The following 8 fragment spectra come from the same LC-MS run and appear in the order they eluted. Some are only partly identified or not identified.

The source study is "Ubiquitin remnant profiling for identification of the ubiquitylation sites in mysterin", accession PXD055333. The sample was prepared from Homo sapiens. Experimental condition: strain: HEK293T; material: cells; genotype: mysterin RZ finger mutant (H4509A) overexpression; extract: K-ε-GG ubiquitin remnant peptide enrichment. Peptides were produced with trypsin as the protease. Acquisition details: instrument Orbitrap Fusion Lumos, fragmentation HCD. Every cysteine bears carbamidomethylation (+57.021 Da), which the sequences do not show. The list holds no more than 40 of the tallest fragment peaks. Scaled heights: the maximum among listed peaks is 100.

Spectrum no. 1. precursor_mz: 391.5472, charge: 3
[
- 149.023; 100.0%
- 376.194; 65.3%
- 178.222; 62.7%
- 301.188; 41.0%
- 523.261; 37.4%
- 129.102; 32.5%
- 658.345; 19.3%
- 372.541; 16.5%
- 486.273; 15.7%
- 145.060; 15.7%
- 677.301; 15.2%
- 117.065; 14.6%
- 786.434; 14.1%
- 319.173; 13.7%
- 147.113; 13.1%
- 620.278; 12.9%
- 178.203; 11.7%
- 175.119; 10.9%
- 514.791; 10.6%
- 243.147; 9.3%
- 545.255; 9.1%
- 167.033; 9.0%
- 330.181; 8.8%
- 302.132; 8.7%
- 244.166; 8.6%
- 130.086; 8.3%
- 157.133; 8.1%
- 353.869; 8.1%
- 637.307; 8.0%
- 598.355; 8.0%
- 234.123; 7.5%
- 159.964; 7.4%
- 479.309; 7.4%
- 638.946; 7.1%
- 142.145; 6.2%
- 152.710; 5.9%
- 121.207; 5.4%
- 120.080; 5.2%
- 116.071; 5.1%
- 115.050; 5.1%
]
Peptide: SGK[GG]KLEDGPK 0.95
Formula: C49H85N15O18; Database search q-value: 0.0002
Ion assignments: 117.07 [a(2)+]; 129.10 [y(1)-H2O+]; 130.09 [y(1)-NH3+]; 145.06 [b(2)+]; 147.11 [y(1)+]; 244.17 [y(2)+]; 301.19 [y(3)+]; 514.79 [y(8)++]; 545.26 [y(5)+]; 658.35 [y(6)+]; 786.43 [y(7)+]

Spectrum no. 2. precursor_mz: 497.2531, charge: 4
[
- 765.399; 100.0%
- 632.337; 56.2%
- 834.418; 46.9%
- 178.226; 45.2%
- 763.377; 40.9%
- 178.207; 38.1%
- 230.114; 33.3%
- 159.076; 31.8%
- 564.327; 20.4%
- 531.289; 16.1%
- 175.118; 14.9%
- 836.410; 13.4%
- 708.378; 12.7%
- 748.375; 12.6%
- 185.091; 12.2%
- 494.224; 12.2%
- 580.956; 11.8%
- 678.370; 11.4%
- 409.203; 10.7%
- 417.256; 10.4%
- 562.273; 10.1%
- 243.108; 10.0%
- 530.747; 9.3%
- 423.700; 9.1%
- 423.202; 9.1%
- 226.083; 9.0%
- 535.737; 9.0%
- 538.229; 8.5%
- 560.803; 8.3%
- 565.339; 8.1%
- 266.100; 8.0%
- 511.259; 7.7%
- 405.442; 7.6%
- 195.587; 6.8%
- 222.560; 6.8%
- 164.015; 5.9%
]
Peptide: NQQITHANNTVSNFK[GG]R 0.90
Formula: C82H132N30O28; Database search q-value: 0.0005; Protein: Heat shock protein 105 kDa (HSPH1, Q92598); Residues: 54-69
Ion assignments: 175.12 [y(1)+]; 226.08 [b(2)-NH3+]; 243.11 [b(2)+]; 417.26 [y(2)+]; 564.33 [y(3)+]; 678.37 [y(4)+]; 748.38 [y(5)-NH3+]; 765.40 [y(5)+]

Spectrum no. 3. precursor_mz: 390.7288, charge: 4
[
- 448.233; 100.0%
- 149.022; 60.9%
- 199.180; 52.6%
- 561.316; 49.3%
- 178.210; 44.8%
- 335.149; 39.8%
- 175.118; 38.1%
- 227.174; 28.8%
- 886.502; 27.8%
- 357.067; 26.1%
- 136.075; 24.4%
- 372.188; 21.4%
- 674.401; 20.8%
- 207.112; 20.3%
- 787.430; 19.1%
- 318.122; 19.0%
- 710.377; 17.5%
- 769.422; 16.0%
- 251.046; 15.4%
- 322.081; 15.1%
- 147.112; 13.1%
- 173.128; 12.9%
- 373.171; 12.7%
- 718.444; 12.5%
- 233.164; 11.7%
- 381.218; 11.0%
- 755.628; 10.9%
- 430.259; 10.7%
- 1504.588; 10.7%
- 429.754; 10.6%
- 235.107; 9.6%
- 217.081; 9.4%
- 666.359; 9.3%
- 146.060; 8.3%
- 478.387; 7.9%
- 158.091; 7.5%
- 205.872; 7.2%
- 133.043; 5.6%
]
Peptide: KVK[GG]TDTVLILCR 0.65; or K[GG]VKTDTVLILCR 0.35
The doubt is over which residue is modified.
Protein: Calcyclin-binding protein (CACYBP, Q9HB71); Residues: 144-155
Ion assignments (first sequence): 133.04 [C(cam) immonium]; 158.09 [y(1)-NH3+]; 175.12 [y(1)+]; 199.18 [internal-LI-CO]; 217.08 [internal-TD]; 227.17 [internal-LI]; 318.12 [y(2)-NH3+]; 335.15 [y(2)+]; 448.23 [y(3)+]; 561.32 [y(4)+]; 674.40 [y(5)+]; 769.42 [b(6)-H2O+]; 787.43 [b(6)+]; 886.50 [b(7)+]

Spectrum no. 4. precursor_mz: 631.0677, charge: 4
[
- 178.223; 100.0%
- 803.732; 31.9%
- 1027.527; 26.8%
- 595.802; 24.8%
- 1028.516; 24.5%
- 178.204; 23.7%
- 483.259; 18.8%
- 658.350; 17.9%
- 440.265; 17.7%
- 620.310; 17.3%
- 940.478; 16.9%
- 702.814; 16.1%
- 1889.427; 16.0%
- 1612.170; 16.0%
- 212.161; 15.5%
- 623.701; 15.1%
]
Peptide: IKEIHDGLDFYYSSK[GG]QHAQK 0.55; or none of these 0.45
Ion assignments: 483.26 [y(4)+]; 595.80 [y(9)++]; 940.48 [y(7)+]; 1027.53 [y(8)+]

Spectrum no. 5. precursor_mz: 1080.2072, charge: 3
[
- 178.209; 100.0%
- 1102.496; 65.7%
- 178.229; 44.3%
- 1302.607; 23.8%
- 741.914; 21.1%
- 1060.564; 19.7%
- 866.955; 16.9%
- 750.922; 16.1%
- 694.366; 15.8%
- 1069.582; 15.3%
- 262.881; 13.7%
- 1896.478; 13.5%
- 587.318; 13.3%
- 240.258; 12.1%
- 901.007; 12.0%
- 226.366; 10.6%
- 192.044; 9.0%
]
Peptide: NIGSNRPLSPHITIYSWSLPMAMSICHR 0.60; or none of these 0.40
Ion assignments: 587.32 [b(11)++]; 694.37 [b(13)++]; 741.91 [b(14)-H2O++]; 750.92 [b(14)++]; 866.96 [b(16)-H2O++]; 1060.56 [b(19)-NH3++]; 1102.50 [y(9)+]; 1302.61 [y(11)+]

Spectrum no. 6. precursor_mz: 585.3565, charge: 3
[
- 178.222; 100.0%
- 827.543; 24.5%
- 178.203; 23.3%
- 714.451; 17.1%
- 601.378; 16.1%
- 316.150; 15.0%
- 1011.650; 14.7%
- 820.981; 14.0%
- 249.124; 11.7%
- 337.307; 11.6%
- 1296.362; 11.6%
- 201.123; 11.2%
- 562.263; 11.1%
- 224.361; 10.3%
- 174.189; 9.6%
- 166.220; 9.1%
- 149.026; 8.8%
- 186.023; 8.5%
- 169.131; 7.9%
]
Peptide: LSDLVNTAILIALNKR 0.90
Formula: C78H140N22O23; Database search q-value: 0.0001; Protein: Nuclear pore complex protein Nup133 (NUP133, Q8WUM0); Residues: 660-675
Ion assignments: 201.12 [b(2)+]; 316.15 [b(3)+]; 601.38 [y(5)+]; 714.45 [y(6)+]; 820.98 [y(15)++]; 827.54 [y(7)+]; 1011.65 [y(9)+]

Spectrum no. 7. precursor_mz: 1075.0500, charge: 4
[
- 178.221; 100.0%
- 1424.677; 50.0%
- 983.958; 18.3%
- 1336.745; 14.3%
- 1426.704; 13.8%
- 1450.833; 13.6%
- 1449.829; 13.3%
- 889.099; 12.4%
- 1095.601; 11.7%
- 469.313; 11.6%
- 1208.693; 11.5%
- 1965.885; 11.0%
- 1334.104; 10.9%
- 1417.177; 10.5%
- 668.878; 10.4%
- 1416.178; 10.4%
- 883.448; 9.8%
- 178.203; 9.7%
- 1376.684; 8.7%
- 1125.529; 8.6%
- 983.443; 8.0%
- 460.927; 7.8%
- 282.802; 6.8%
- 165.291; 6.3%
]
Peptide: K[GG]IIPTLEEGLQLPSPTATSQLPLESDAVECLNYQHYK 0.60; or none of these 0.40
Ion assignments: 469.31 [b(3)+]; 668.88 [b(11)++]; 983.44 [y(16)++]; 1095.60 [b(9)+]; 1125.53 [y(8)+]; 1208.69 [b(10)+]; 1336.75 [b(11)+]; 1416.18 [y(25)-NH3++]; 1424.68 [y(11)+]; 1449.83 [b(12)+]; 1450.83 [b(12)+ M+1]; 1965.89 [y(16)+]

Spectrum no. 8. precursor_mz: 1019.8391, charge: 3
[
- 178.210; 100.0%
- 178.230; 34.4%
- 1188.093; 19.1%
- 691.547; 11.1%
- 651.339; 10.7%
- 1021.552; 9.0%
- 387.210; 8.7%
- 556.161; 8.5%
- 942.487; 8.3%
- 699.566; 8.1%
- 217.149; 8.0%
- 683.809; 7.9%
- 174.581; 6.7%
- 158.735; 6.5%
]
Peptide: YAPSYTPSAPMDTNLLSNIQK[GG]LFSER 0.60; or none of these 0.40
Ion assignments: 651.34 [y(5)+]; 1021.55 [y(7)+]; 1188.09 [y(20)++]